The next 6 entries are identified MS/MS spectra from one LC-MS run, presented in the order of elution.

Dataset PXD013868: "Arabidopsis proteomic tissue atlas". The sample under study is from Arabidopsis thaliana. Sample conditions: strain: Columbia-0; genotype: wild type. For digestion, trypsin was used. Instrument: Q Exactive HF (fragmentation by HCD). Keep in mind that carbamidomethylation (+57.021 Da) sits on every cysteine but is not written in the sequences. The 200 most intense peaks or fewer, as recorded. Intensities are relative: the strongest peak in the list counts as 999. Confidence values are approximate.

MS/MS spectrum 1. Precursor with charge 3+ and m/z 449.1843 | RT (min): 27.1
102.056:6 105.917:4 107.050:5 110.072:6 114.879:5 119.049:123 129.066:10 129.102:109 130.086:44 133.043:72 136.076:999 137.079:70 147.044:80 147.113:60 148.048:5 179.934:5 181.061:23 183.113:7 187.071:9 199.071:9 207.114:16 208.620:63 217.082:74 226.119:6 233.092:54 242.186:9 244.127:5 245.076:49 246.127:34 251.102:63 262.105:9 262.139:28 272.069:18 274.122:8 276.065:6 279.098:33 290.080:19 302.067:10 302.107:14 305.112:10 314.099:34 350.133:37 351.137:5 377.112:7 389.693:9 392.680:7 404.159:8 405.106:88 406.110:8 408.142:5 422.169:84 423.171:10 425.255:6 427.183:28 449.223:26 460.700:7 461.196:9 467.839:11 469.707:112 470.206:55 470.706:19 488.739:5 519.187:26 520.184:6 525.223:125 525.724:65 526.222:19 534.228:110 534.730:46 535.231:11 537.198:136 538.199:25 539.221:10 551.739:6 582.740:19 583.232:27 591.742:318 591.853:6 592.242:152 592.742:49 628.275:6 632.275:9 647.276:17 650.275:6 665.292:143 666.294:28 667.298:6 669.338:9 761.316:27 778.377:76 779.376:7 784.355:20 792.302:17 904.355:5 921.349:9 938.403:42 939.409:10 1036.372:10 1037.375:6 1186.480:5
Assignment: YDECIKDCDK (almost certain)
Modified residues: only the fixed ones
Theoretical neutral mass: 1344.5326 Da
Peak identities:
- 102.056: imm. E
- 129.102: y1-H2O
- 130.086: y1-NH3
- 133.043: imm. C(cam)
- 136.076: imm. Y
- 137.079: imm. Y isotope
- 147.113: y1
- 217.082: int(DE-CO)
- 242.186: int(IK)
- 244.127: y2-H2O
- 245.076: int(DE)
- 246.127: int(CI-CO)
- 251.102: a2
- 262.139: y2
- 272.069: int(EC-H2O)
- 274.122: int(CI)
- 276.065: int(DC)
- 279.098: b2
- 290.080: int(EC)
- 389.693: y6(2+)
- 404.159: y3-H2O
- 405.106: int(DEC)
- 406.110: int(DEC) isotope
- 408.142: b3
- 422.169: y3
- 423.171: y3 isotope
- 460.700: y7-H2O(2+)
- 461.196: y7-NH3(2+)
- 469.707: y7(2+)
- 470.206: y7(2+) isotope
- 470.706: y7(2+) 2nd isotope
- 519.187: y4-H2O
- 525.223: y8-H2O(2+)
- 525.724: y8-H2O(2+) isotope
- 526.222: y8-H2O(2+) 2nd isotope
- 534.228: y8(2+)
- 534.730: y8(2+) isotope
- 535.231: y8(2+) 2nd isotope
- 537.198: y4
- 538.199: y4 isotope
- 582.740: y9-H2O(2+)
- 583.232: y9-NH3(2+)
- 591.742: y9(2+)
- 592.242: y9(2+) isotope
- 592.742: y9(2+) 2nd isotope
- 647.276: y5-H2O
- 665.292: y5
- 666.294: y5 isotope
- 667.298: y5 2nd isotope
- 778.377: y6
- 779.376: y6 isotope
- 938.403: y7
- 939.409: y7 isotope

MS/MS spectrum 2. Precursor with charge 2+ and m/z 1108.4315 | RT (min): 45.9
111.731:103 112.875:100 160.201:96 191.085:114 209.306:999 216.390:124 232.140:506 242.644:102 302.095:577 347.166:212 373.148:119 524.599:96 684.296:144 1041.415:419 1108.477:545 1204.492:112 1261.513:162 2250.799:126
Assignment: SM(ox)GGGGSGGYQGYGGNESSYDGR (highly likely)
Modified residues: oxidation on M2
Theoretical neutral mass: 2214.8509 Da
Peak identities:
- 232.140: y2
- 347.166: y3
- 684.296: y6
- 1041.415: y10
- 1204.492: y11
- 1261.513: y12

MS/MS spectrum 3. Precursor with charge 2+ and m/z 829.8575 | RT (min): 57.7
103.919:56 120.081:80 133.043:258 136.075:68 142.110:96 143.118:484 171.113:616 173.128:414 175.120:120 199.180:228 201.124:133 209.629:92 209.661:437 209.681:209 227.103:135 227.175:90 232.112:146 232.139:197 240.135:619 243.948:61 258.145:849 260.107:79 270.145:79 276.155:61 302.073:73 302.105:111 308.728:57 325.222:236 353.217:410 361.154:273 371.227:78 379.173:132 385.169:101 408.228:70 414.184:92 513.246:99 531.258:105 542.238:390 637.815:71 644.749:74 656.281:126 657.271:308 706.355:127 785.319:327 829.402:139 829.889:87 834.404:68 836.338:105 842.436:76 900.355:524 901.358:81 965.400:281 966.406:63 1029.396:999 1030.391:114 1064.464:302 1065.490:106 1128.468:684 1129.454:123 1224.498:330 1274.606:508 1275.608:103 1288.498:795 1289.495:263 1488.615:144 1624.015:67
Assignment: AVSLCVEDQDYM(ox)GR (almost certain)
Modified residues: oxidation on M12
Theoretical neutral mass: 1657.7076 Da
Peak identities:
- 133.043: imm. C(cam)
- 136.075: imm. Y
- 143.118: a2
- 171.113: b2
- 173.128: int(SL-CO)
- 175.120: y1
- 201.124: int(SL)
- 232.112: int(CV-CO)
- 232.139: y2
- 240.135: b3-H2O
- 258.145: b3
- 260.107: int(CV)
- 353.217: b4-H2O
- 361.154: int(SLC)
- 371.227: b4
- 379.173: y3
- 513.246: b5-H2O
- 531.258: b5
- 542.238: y4
- 644.749: y10(2+)
- 657.271: y5
- 785.319: y6
- 900.355: y7
- 901.358: y7 isotope
- 965.400: y8-CH4SO
- 966.406: y8-CH4SO isotope
- 1029.396: y8
- 1030.391: y8 isotope
- 1064.464: y9-CH4SO
- 1128.468: y9
- 1224.498: y10-CH4SO
- 1288.498: y10
- 1289.495: y10 isotope
- 1488.615: y12
Likely interfering peptide: TGPEPEDVQPTFADR (2+), giving b4 385.169, y6 706.355, y7 834.404, y11 1274.606

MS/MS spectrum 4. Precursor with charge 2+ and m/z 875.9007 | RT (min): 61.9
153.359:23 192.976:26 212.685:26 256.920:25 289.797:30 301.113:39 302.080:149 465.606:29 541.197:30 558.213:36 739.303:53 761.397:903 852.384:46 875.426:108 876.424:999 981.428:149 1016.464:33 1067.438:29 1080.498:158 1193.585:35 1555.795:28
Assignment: AGDGQEIVELTDSNM(ox)R (highly likely)
Modified residues: oxidation on M15
Theoretical neutral mass: 1749.7839 Da
Peak identities:
- 301.113: b4
- 558.213: b6
- 739.303: y6
- 852.384: y7
- 981.428: y8
- 1080.498: y9
- 1193.585: y10

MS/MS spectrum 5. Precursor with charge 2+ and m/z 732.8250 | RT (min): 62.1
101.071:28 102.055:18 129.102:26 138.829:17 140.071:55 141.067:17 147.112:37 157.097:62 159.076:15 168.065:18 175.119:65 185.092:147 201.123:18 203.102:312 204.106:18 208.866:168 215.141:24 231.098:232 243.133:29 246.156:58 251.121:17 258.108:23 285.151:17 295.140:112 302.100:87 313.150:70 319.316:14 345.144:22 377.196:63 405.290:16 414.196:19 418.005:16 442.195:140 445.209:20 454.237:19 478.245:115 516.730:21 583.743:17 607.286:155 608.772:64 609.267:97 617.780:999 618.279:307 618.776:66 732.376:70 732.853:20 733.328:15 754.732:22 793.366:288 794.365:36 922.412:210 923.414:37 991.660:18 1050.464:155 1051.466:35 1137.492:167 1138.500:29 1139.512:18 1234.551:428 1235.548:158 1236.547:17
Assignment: TEPSQEWETMAR (almost certain)
Modified residues: none
Theoretical neutral mass: 1463.6351 Da
Peak identities:
- 101.071: imm. Q
- 102.055: imm. E
- 157.097: int(PS-CO)
- 175.119: y1
- 185.092: int(PS)
- 203.102: a2
- 204.106: a2 isotope
- 231.098: b2
- 246.156: y2
- 258.108: int(QE)
- 295.140: int(PSQ-H2O)
- 313.150: int(PSQ)
- 377.196: y3
- 442.195: int(EPSQ)
- 478.245: y4
- 516.730: y8-H2O(2+)
- 607.286: y5
- 608.772: y10-H2O(2+)
- 609.267: y10-NH3(2+)
- 617.780: y10(2+)
- 618.279: y10(2+) isotope
- 618.776: y10(2+) 2nd isotope
- 793.366: y6
- 794.365: y6 isotope
- 922.412: y7
- 923.414: y7 isotope
- 1050.464: y8
- 1051.466: y8 isotope
- 1137.492: y9
- 1138.500: y9 isotope
- 1139.512: y9 2nd isotope
- 1234.551: y10
- 1235.548: y10 isotope
- 1236.547: y10 2nd isotope

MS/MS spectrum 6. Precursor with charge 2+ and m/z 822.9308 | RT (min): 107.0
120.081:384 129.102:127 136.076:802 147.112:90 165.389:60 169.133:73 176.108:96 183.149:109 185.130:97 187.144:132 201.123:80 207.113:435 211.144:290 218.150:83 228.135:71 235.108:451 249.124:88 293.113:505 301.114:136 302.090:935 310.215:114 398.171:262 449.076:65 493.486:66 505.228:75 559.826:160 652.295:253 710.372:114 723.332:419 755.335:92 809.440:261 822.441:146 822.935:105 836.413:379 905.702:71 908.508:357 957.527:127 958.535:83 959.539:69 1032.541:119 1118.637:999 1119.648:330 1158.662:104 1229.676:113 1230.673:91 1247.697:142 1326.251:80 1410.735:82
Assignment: SFYEPIVVTDFISK (almost certain)
Modified residues: none
Theoretical neutral mass: 1643.8447 Da
Peak identities:
- 120.081: imm. F
- 129.102: y1-H2O
- 136.076: imm. Y
- 147.112: y1
- 183.149: int(PI-CO)
- 201.123: int(VT)
- 207.113: a2
- 211.144: int(PI)
- 235.108: b2
- 293.113: int(YE)
- 310.215: int(PIV)
- 398.171: b3
- 559.826: y10(2+)
- 710.372: y6
- 809.440: y7
- 822.935: prec(2+)
- 836.413: b7
- 908.508: y8
- 1118.637: y10
- 1119.648: y10 isotope
- 1229.676: y11-H2O
- 1230.673: y11-H2O isotope
- 1247.697: y11